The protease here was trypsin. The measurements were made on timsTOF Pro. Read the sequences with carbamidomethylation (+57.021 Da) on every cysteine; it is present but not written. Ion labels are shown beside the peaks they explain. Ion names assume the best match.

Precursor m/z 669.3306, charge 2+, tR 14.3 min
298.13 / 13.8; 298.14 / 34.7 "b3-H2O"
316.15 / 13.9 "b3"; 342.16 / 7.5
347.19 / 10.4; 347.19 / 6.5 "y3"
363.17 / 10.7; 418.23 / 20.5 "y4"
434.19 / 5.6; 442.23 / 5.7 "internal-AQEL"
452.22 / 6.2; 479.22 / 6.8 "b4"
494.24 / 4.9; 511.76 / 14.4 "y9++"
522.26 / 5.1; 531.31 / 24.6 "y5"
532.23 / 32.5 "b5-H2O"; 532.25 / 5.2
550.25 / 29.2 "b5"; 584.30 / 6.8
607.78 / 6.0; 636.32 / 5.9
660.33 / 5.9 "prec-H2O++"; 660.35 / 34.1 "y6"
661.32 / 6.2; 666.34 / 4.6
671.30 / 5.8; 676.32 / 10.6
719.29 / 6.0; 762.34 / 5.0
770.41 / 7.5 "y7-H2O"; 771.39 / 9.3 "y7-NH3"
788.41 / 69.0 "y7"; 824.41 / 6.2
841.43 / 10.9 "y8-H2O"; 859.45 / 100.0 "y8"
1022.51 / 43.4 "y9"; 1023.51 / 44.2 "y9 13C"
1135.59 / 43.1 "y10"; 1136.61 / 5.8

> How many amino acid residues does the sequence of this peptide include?
Residues: 12.

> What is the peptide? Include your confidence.
DSIYAQELAAEK (prob. 99%)